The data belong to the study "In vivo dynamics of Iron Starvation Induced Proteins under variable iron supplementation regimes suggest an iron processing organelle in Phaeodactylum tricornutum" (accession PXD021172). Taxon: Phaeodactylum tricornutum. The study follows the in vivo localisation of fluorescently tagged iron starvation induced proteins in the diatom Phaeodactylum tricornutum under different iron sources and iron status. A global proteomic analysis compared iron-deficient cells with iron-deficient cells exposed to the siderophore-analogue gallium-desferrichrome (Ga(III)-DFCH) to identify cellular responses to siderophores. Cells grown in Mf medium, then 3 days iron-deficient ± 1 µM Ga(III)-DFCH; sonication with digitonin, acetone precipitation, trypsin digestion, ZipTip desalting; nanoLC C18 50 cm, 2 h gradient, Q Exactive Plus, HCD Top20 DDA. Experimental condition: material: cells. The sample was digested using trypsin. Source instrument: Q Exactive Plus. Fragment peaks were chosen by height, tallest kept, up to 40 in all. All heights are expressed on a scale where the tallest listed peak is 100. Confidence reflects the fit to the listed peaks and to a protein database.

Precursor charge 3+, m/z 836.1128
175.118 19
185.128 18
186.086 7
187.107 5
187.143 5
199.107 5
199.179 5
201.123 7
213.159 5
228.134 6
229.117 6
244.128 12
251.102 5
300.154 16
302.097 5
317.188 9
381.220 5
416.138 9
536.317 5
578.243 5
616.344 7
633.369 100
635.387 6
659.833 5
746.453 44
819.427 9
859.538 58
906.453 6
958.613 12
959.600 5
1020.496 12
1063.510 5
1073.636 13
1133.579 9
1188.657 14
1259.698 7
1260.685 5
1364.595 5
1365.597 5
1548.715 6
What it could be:
1) ALDYDKLSNLNADDVLLPTFLR [0.99]
Precursor mass error: +2.0 ppm
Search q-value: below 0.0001
Neutral mass: 2505.317 Da
Residues the ladder does not order: A1-L2, Y4-D5, K6-L7, T19-L21
Peak annotations:
175.118 19 y1
185.128 18 b2
186.086 7 int. NA
187.107 5 ?
187.143 5 ?
199.107 5 int. PT
199.179 5 ?
201.123 7 int. LS
213.159 5 int. VL
228.134 6 int. NL
229.117 6 int. LD
244.128 12 int. DK
251.102 5 ?
300.154 16 b3
302.097 5 int. ADD
317.188 9 y5^2
381.220 5 ?
416.138 9 int. NADD
536.317 5 y4
578.243 5 b5
616.344 7 y5-NH3
633.369 100 y5
635.387 6 ?
659.833 5 b12^2
746.453 44 y6
819.427 9 b7
859.538 58 y7
906.453 6 b8
958.613 12 y8
959.600 5 ?
1020.496 12 b9
1063.510 5 ?
1073.636 13 y9
1133.579 9 b10
1188.657 14 y10
1259.698 7 y11
1260.685 5 ?
1364.595 5 ?
1365.597 5 ?
1548.715 6 b14